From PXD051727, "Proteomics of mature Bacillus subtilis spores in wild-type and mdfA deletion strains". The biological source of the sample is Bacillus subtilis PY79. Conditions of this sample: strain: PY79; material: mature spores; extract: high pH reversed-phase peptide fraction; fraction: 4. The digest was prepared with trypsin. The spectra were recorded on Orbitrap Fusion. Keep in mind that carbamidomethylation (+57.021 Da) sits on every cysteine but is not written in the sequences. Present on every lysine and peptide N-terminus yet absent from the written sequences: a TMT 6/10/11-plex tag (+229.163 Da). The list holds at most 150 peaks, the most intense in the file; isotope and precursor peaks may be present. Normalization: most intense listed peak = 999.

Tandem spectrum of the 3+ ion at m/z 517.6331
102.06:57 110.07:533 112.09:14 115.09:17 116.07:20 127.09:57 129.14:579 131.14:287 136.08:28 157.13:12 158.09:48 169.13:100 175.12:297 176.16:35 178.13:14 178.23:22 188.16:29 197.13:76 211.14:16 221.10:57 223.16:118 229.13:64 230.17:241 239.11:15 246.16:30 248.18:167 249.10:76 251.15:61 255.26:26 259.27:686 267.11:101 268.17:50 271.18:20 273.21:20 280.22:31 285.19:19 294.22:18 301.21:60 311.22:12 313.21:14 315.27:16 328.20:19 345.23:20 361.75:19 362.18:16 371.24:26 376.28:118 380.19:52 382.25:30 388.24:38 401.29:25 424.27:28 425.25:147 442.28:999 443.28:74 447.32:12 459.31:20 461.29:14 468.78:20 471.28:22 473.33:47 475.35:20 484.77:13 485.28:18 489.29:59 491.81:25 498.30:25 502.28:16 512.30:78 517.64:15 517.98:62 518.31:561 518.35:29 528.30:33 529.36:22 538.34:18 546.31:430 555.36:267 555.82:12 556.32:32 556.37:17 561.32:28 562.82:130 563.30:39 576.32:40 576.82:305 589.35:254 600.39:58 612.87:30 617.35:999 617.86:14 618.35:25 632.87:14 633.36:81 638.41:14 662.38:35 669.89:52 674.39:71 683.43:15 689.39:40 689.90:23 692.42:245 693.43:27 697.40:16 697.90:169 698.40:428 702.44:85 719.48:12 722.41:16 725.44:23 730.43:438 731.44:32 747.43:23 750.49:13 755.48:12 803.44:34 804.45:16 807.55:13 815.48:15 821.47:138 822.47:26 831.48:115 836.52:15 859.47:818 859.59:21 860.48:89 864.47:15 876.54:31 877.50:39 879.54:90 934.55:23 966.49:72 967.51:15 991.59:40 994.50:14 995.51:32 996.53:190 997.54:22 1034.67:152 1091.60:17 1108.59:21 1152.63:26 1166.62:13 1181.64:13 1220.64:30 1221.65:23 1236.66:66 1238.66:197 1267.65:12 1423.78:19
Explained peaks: 102.06 immonium E | 110.07 immonium H | 112.09 immonium R-NH3 | 129.14 reporter | 131.14 reporter | 158.09 y1-NH3 | 169.13 int(PV-CO) | 175.12 y1 | 197.13 int(PV) | 211.14 int(IP) | 223.16 int(HI-CO) | 229.13 y2-NH3 | 230.17 tag ion | 239.11 int(EH-CO) | 246.16 y2 | 249.10 int(EH-H2O) | 251.15 int(HI) | 267.11 int(EH) | 268.17 int(PVA) | 273.21 a1 | 301.21 b1 | 328.20 y3-NH3 | 345.23 y3 | 362.18 int(IEH-H2O) | 380.19 int(IEH) | 388.24 b2 | 424.27 y4-H2O | 425.25 y4-NH3 | 442.28 y4 | 443.28 y4 isotope | 461.29 a3 | 471.28 b3-H2O | 489.29 b3 | 517.64 p 3+ | 528.30 b4-H2O | 538.34 y5-NH3 | 546.31 b4 | 555.36 y5 | 556.37 y5 isotope | 589.35 a5 | 617.35 b5 | 618.35 b5 isotope | 692.42 y6 | 693.43 y6 isotope | 702.44 a6 | 730.43 b6 | 731.44 b6 isotope | 821.47 y7 | 822.47 y7 isotope | 831.48 a7 | 859.47 b7 | 860.48 b7 isotope | 934.55 y8 | 996.53 b8 | 997.54 b8 isotope
Best hit: ASTGAIEHIPVAR
Probability correct: 99%
Close rivals: none
Modified residues: only the fixed ones
Precursor error: -0.3 ppm
Share of listed intensity explained: 62%
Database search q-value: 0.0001
Protein: Putative TrmH family tRNA/rRNA methyltransferase YacO (yacO, Q06753)
Observed mass: 1549.877 Da
Residues the ladder does not order: none